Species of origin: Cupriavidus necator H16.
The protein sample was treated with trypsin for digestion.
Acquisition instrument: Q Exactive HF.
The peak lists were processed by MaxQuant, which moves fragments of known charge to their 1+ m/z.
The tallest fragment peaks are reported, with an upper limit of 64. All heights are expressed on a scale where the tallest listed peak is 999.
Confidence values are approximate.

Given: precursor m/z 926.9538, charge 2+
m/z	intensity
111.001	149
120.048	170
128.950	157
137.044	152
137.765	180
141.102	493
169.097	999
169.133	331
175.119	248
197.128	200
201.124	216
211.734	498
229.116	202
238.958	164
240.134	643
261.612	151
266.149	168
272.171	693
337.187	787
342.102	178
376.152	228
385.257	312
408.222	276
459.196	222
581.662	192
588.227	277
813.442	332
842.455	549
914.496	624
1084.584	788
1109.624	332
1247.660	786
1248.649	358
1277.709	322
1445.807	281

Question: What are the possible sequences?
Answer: DLM[+15.9949]TEYGLTAEDILPR, 0.99

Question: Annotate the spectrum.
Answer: 175.119 is y1; 201.124 is a2; 229.116 is b2; 272.171 is y2; 376.152 is b3; 385.257 is y3; 459.196 is b4-H2O; 588.227 is b5-H2O; 813.442 is y7; 914.496 is y8; 1084.584 is y10; 1247.660 is y11

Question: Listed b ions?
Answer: b2 and b3.